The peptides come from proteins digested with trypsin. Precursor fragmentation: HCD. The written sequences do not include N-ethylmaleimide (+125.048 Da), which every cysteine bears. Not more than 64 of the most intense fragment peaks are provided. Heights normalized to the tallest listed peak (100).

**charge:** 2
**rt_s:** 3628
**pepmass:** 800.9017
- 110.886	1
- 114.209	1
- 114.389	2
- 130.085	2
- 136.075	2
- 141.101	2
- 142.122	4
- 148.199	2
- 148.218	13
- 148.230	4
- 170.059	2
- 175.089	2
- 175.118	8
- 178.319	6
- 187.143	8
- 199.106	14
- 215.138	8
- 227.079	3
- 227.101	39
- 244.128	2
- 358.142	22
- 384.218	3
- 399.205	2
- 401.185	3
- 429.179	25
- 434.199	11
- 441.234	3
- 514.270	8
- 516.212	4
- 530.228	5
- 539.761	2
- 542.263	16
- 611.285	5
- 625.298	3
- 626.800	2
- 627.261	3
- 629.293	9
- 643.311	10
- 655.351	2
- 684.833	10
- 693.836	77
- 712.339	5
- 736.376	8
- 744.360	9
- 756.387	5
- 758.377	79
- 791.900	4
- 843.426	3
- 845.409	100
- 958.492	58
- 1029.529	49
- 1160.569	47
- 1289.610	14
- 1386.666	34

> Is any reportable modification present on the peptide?
None.

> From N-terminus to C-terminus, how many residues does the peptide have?
The peptide has 15 residues.

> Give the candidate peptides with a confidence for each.
ITPEMALSPNIGSDR
ID confidence: secure, 99%
Alternatives: none

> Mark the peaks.
175.118: y_1
187.143: a_2
199.106: int. TP
215.138: b_2
227.101: int. PE
358.142: int. PEM
429.179: int. PEMA
434.199: y_4
441.234: b_4
542.263: int. PEMAL
625.298: b_6-H2O
629.293: int. PEMALS
643.311: b_6
684.833: y_13-H2O++
693.836: y_13++
744.360: y_14++
756.387: b_7
758.377: y_7
791.900: parent-H2O++
843.426: b_8
845.409: y_8
958.492: y_9
1029.529: y_10
1160.569: y_11
1289.610: y_12
1386.666: y_13